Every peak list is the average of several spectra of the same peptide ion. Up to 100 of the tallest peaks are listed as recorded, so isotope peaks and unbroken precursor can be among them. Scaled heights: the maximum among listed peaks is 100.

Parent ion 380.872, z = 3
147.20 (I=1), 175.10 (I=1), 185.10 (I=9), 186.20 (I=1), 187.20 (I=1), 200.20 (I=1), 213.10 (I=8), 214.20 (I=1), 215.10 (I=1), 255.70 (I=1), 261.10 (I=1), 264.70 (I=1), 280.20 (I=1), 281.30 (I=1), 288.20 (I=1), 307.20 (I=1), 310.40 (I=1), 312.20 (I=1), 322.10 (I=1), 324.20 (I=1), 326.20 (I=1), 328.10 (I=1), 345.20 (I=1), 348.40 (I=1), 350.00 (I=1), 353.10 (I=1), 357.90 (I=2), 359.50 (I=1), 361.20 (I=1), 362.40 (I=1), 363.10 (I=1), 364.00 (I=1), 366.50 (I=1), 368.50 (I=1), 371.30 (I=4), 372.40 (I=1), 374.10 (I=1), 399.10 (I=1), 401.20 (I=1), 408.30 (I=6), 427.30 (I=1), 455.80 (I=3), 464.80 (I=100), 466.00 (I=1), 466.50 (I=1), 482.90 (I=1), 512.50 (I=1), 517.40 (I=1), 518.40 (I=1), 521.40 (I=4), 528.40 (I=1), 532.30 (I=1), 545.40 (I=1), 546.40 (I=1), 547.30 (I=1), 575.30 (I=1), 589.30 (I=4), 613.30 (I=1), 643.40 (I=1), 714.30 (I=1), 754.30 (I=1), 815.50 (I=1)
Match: VIITADESHR - high
PTMs: none
Theoretical neutral mass: 1139.5935 Da
Protein match: Probable acetyl-coenzyme A synthetase (SPCC191.02c, P78773)
Species: Schizosaccharomyces pombe
Ion assignments: y8++ at 464.80, a2 at 185.10, b2 at 213.10, y7++ at 408.30, y9++ at 521.40, y8-H2O++ at 455.80

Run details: Material from Schizosaccharomyces pombe was analysed. For these spectra the fragmentation method was CID. Fragment masses are of low resolution, good to about 0.5 m/z.